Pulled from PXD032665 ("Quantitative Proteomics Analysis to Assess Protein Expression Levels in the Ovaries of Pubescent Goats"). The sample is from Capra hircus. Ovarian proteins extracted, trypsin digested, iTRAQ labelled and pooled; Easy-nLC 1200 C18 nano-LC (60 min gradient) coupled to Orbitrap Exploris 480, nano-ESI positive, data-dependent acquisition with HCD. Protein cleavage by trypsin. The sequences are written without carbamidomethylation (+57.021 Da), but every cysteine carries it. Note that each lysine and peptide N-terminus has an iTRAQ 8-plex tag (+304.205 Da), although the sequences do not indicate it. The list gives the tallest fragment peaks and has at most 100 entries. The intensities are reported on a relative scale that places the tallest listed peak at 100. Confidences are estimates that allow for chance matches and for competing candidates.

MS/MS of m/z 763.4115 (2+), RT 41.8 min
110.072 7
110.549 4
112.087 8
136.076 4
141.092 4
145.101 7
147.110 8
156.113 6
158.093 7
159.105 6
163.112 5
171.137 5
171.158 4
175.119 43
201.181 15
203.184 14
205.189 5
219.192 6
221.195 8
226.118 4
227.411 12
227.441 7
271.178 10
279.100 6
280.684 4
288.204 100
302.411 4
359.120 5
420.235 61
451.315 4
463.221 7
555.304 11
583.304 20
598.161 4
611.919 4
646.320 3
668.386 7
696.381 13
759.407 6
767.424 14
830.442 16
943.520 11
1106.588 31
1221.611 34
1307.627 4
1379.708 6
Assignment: DYIALNEDLR (confidence 65%) or DYLALNEDLR (confidence 30%)
Neutral mass: 1524.808 Da
Ion assignments (first sequence): 112.087 is imm. R-NH3, 136.076 is imm. Y, 158.093 is y1-NH3, 175.119 is y1, 271.178 is y2-NH3, 288.204 is y2, 359.120 is internal NED, 420.235 is b1, 555.304 is a2, 583.304 is b2, 646.320 is y5, 668.386 is a3, 696.381 is b3, 759.407 is y6, 767.424 is b4, 830.442 is y7, 943.520 is y8, 1106.588 is y9, 1221.611 is b8-NH3